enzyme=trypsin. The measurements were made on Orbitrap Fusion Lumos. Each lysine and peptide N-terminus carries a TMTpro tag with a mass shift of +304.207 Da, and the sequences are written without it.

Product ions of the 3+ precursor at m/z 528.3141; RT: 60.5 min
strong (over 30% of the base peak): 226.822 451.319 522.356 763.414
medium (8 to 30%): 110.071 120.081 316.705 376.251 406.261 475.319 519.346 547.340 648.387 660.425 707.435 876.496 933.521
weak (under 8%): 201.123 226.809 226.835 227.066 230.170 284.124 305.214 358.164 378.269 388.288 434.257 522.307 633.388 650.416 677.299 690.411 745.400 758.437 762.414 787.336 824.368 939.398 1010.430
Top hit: TLEDLGQAK - 0.99
Modifications: only the fixed ones | Precursor error: -1.2 ppm | Backbone bonds with an ion: 8 of 8 | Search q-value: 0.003
Explained peaks:
305.214,tag ion
378.269,a1
406.261,b1
451.319,y1
519.346,b2
522.307,parent-18^3+
522.356,y2
633.388,y3-17
648.387,b3
650.416,y3
690.411,y4-17
707.435,y4
745.400,b4-18
763.414,b4
876.496,b5
933.521,b6